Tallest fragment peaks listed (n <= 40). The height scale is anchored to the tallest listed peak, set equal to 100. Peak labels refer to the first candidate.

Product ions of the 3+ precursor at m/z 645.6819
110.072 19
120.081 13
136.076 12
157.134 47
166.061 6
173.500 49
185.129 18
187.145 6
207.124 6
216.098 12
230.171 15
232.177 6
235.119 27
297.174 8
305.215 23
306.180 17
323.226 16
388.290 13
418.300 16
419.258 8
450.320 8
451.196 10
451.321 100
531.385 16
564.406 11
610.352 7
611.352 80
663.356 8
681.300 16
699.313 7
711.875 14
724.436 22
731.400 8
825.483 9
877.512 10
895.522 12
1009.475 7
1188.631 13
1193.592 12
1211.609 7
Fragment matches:
110.072  Imm-H
120.081  Imm-F
157.134  a2+
185.129  b2+
207.124  int PH-CO
216.098  int TN
235.119  int PH
305.215  whole tag
306.180  y2++
451.196  int PHTD
451.321  y1+
610.352  b6+
611.352  y2+
699.313  int PHTDFT
711.875  y9++
724.436  y3+
825.483  y4+
1188.631  y7+
1193.592  b11-H2O+
1211.609  b11+
Likeliest peptide: ALTNLPHTDFTLC(+57.02)K(+304.21), probability 99%
Modified residues: carbamidomethylation on C13 and a TMTpro tag on K14
Calculated mass: 1934.0256 Da
Precursor error: -0.9 ppm
Cleavages seen: 8 of 13
Source protein: Eukaryotic translation initiation factor 3 subunit K (Eif3k, Q9DBZ5)
Position in protein: 73-86
Precursor neutral mass: 1934.024 Da
Residues the ladder does not order: A1-L2, T3-L5, T8-F10

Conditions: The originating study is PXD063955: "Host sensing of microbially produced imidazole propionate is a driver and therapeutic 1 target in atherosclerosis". Sample from Mus musculus. The enzyme used for digestion was trypsin. Note that the data were acquired on Orbitrap Fusion with HCD fragmentation.